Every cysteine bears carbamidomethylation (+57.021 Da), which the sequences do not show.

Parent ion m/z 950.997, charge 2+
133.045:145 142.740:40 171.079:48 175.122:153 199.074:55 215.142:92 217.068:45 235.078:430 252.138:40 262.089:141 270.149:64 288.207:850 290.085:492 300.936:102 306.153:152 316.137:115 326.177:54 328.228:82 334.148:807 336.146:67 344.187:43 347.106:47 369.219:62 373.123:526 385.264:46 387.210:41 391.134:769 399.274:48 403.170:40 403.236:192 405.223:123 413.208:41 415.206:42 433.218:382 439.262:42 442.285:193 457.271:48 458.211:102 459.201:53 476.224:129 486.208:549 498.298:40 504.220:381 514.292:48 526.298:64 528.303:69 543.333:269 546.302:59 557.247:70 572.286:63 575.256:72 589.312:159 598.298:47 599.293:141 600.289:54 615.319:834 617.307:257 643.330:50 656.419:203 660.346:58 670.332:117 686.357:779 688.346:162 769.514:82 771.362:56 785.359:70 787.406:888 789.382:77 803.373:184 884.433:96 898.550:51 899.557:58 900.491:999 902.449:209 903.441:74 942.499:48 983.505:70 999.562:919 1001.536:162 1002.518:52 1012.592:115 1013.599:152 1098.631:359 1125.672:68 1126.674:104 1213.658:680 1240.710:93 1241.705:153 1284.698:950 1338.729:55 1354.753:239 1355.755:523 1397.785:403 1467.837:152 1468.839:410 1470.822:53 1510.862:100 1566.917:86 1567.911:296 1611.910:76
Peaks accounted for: 175.122 = y1+, 288.207 = y2+, 403.236 = y3+, 615.319 = y5+, 686.357 = y6+, 787.406 = y7+, 900.491 = y8+, 999.562 = y9+, 1098.631 = y10+, 1213.658 = y11+, 1284.698 = y12+, 1397.785 = y13+, 1510.862 = y14+, 1611.910 = y15+, 290.085 = b2+, 391.134 = b3+, 504.220 = b4+, 617.307 = b5+, 688.346 = b6+, 803.373 = b7+, 902.449 = b8+, 598.298 = y5-NH3+, 373.123 = b3-H2O+, 486.208 = b4-H2O+, 599.293 = b5-H2O+, 670.332 = b6-H2O+, 785.359 = b7-H2O+, 884.433 = b8-H2O+, 983.505 = b9-H2O+, 133.045 = a1+, 262.089 = a2+, 476.224 = a4+, 589.312 = a5+, 215.142 = TL internal, 252.138 = TAP-H2O internal, 270.149 = TAP internal, 326.177 = ETL-H2O internal, 328.228 = TLL internal, 344.187 = ETL internal, 457.271 = ETLL internal
ID: CETLLADVVLTAPDDLR (90%)
Modifications: only the fixed ones
Intensity explained: 64%
Bond coverage: 14 of 16
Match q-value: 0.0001
Precursor neutral mass: 1899.979 Da
Probably co-isolated: M[Oxidation]SVVINDLNEIITGPLR/2 at m/z 950.53, with 235.078 = b2+, 334.148 = b3+, 385.264 = y3+, 433.218 = b4+, 442.285 = y4+, 543.333 = y5+, 546.302 = b5+, 656.419 = y6+, 660.346 = b6+, 898.550 = y8+, 1012.592 = y9+, 1125.672 = y10+, 1240.710 = y11+, 1354.753 = y12+, 1467.837 = y13+, 1566.917 = y14+

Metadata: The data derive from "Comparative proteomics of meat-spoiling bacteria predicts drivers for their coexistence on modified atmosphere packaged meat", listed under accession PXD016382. The sample: material: bacterial cells; medium: meat simulation medium; time: exponential growth phase. Proteolytic enzyme: trypsin. Acquisition: HCD on Q Exactive HF-X.